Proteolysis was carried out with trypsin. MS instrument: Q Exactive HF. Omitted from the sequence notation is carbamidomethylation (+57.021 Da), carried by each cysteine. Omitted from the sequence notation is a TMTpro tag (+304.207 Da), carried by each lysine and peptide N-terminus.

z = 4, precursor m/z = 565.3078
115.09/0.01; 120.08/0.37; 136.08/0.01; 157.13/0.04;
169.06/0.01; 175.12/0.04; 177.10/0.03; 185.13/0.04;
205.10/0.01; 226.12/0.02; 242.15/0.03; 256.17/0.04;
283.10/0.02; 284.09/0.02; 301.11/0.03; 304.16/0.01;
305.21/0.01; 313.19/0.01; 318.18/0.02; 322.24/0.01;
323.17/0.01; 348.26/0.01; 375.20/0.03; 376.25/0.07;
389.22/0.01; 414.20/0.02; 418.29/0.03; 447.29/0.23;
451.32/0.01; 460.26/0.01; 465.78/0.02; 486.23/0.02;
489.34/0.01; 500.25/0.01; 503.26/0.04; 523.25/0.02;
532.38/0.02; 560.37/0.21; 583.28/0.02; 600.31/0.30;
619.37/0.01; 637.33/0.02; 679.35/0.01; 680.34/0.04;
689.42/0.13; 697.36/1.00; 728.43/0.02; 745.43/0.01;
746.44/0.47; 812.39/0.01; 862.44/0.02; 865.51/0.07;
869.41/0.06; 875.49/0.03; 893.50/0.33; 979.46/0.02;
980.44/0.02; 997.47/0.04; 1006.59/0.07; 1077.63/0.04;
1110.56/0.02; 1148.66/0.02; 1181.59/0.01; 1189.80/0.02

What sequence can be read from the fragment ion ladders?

The 4+ precursor ion, m/z 565.3078, has neutral mass 2257.202 Da.

Series: y; read from: C-terminus; start: water plus a proton (19.018):
y1 175.12: +156.10 = R
y2 304.16: +129.04 = E
y3 375.20: +71.04 = A
y4 503.26: +128.06 = Q
y5 600.31: +97.05 = P
y6 697.36: +97.05 = P
y7 812.39: +115.03 = D
y8 869.41: +57.02 = G
y9 997.47: +128.06 = Q
y10 1110.56: +113.09 = L/I
y11 1181.59: +71.03 = A
Step from the last y ion to MH+: 1076.62 = an unresolved gap

b series from the N-terminal end, starting value H+ (1.007):
b1 376.25: +375.24 = A with the terminal +304.21
b2 447.29: +71.04 = A
b3 560.37: +113.08 = L/I
b4 689.42: +129.05 = E
b5 746.44: +57.02 = G
b6 893.50: +147.06 = F
b7 1006.59: +113.09 = L/I
b8 1077.63: +71.04 = A
b9 1148.66: +71.03 = A

The matched sequence, AALEGFLAALQGDPPQAER, has a theoretical mass of 2257.203 Da. These steps cannot tell L from I.

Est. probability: 99%
Peaks accounted for:
ion	m/z
y1	175.12
y2	304.16
y3	375.20
y4	503.26
y5	600.31
y6	697.36
y7	812.39
y8	869.41
y9	997.47
y10	1110.56
y11	1181.59
b1	376.25
b2	447.29
b3	560.37
b4	689.42
b5	746.44
b6	893.50
b7	1006.59
b8	1077.63
b9	1148.66
y4-NH3	486.23
y5-NH3	583.28
y6-H2O	679.35
y6-NH3	680.34
y9-H2O	979.46
y9-NH3	980.44
b5-H2O	728.43
b6-H2O	875.49
a1	348.26
a3	532.38
a6	865.51
internal AL-CO	157.13
internal GF-CO	177.10
internal AL	185.13
internal GF	205.10
internal PQ	226.12
internal LQ	242.15
internal LAA	256.17
internal QGD	301.11
internal ALQ	313.19
internal GFL	318.18
internal PPQ	323.17
internal GFLA	389.22
internal LQGD	414.20
internal PPQAE	523.25
imm(F)	120.08
tag ion	305.21